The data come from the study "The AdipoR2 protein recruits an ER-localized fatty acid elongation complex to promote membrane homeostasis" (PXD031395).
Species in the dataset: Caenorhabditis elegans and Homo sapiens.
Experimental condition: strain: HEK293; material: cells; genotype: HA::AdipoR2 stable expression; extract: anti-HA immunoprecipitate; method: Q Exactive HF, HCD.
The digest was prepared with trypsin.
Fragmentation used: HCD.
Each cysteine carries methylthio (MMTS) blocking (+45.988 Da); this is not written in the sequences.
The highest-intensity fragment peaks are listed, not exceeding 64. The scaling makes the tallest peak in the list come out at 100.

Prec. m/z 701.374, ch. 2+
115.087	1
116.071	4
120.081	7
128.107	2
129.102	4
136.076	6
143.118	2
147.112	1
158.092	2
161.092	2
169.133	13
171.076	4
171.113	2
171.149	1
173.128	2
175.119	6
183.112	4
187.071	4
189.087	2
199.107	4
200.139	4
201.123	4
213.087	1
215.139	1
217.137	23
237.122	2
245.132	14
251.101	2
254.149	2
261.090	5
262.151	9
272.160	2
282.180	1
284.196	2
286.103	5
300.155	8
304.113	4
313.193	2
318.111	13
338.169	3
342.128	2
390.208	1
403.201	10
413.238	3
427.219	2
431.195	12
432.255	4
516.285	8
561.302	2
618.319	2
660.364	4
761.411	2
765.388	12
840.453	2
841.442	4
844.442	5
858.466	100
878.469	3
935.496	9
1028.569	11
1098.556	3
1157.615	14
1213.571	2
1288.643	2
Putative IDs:
- IMEGIPTVELSGR	99%
Chemical formula: C60H104N16O20S; Monoisotopic mass: 1400.7334 Da; Bond coverage: 10 of 12; Protein: Arachidonate 12-lipoxygenase, 12R-type (ALOX12B, O75342); Residues: 320-332; Residues the ladder does not order: L10-G12
Fragment assignments: y8 at 858.466; a2 at 217.137; b2 at 245.132; y11 at 1157.615; int MEG at 318.111; b4 at 431.195; y10 at 1028.569; a4 at 403.201; int EGI at 300.155; y1 at 175.119; int ME at 261.090; b8 at 841.442; int TV at 201.123; int EG at 187.071; int PT at 199.107; y6 at 660.364; int TV-H2O at 183.112; y4 at 432.255; int TV-CO at 173.128; y7 at 761.411; y5 at 561.302; y1-NH3 at 158.092; y8-H2O at 840.453; int GI at 171.113; int GI-CO at 143.118; y12 at 1288.643; int PTVE at 427.219